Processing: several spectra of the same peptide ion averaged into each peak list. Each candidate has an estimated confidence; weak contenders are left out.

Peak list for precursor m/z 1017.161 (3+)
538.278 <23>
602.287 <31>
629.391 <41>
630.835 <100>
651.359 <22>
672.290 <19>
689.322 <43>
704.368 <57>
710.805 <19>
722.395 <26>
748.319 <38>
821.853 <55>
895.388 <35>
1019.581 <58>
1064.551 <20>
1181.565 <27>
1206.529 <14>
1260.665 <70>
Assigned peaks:
538.278: y4
651.359: y5
722.395: y6
1064.551: y9
1260.665: y11
630.835: y11 2+
704.368: y12 2+
602.287: b6
689.322: b7
1206.529: b12
672.290: b7-NH3
Interpretation: ATIANMSPEYGATMGFFPVDQVALDYLK (90%)
Mods: none
Calculated monoisotopic mass: 3048.4613 Da
Bond coverage: 9 of 27

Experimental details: The sample derives from Zea mays. Fragmentation method: CID.